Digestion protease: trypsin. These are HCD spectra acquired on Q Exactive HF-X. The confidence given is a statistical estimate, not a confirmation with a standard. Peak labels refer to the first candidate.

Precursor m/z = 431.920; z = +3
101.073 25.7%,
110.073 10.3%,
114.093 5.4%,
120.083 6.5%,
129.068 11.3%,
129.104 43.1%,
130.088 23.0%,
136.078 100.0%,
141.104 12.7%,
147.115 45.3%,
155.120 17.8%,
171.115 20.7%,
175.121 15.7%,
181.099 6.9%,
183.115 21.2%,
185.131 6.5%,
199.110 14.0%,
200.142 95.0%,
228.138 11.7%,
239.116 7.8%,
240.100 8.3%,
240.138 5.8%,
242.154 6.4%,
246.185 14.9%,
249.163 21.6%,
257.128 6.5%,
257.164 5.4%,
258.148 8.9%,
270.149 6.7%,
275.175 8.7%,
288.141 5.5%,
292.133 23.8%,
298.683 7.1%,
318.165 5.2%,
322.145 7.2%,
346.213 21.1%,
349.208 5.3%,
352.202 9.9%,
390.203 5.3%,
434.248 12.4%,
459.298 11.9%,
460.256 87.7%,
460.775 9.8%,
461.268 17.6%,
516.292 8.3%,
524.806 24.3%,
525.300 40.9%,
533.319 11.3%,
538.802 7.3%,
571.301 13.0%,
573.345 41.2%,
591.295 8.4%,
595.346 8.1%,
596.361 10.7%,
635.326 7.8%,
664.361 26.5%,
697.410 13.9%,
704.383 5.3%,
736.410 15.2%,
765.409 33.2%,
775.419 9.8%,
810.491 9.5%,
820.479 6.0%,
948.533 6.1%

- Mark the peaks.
  147.12 y1
275.18 y2
346.21 y3
459.30 y4
596.36 y5
298.68 y5^2+
697.41 y6
349.21 y6^2+
810.49 y7
228.14 b2
948.53 b8
129.10 y1-18
130.09 y1-17
257.16 y2-18
258.15 y2-17
460.78 y8-18^2+
461.27 y8-17^2+
524.81 y9-18^2+
525.30 y9-17^2+
200.14 a2
352.20 int LTH
101.07 imm Q
110.07 imm H

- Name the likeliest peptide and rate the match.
  NIQQLTHIAQK
Est. probability: 0.99